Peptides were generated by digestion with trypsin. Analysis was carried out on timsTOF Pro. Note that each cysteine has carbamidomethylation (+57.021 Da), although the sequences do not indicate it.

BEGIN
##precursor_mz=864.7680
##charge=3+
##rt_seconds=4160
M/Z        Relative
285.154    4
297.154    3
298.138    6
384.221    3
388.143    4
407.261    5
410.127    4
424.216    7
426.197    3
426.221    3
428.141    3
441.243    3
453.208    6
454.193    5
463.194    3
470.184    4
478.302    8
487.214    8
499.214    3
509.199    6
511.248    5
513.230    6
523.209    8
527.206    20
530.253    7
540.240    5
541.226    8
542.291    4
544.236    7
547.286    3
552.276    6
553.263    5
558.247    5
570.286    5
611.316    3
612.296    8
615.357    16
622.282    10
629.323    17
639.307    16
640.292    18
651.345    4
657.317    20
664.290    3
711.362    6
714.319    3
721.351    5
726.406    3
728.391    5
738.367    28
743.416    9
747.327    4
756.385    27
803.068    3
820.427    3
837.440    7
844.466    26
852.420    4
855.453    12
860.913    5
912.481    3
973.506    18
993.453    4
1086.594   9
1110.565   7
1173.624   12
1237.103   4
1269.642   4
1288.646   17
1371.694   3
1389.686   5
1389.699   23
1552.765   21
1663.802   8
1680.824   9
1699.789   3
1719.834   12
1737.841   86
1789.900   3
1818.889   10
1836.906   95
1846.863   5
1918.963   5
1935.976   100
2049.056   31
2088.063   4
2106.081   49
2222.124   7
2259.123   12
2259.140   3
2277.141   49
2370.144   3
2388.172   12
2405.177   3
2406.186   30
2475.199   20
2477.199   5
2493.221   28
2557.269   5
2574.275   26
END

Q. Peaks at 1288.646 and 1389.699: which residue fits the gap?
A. The gap comes to 101.053. The residue that fits is threonine (T), residue mass 101.048.

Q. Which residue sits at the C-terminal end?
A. Lysine, i.e. K.

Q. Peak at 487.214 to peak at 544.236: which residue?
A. The residue matching the gap of 57.022 is glycine (G), residue mass 57.021.

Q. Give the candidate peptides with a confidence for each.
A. VSEGNGLVVGQYTDSLETQHAFIK (confidence 0.99)

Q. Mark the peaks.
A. int NGL 285.154; b3-H2O 298.138; int NGLV 384.221; int SEGN 388.143; y3 407.261; b5-NH3 470.184; y4 478.302; b5 487.214; b6-NH3 527.206; b6 544.236; y5 615.357; a7 629.323; b7-H2O 639.307; b7-NH3 640.292; b7 657.317; a8 728.391; b8-H2O 738.367; y6 743.416; b8 756.385; b9-H2O 837.440; y7 844.466; b9 855.453; y15-NH3²⁺ 860.913; b10 912.481; y8 973.506; y9 1086.594; y20²⁺ 1110.565; y10 1173.624; y11 1288.646; y12-H2O 1371.694; y12 1389.699; y13 1552.765; y14-NH3 1663.802; y14 1680.824; y15-H2O 1719.834; y15 1737.841; y16-H2O 1818.889; y16 1836.906; y17-NH3 1918.963; y17 1935.976; y18 2049.056; y19-H2O 2088.063; y19 2106.081; y21-H2O 2259.140; y21 2277.141; y22-H2O 2388.172; y22 2406.186; y23-H2O 2475.199; y23 2493.221

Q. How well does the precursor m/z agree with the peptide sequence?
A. The expected m/z is 864.7695, making the error -1.8 ppm.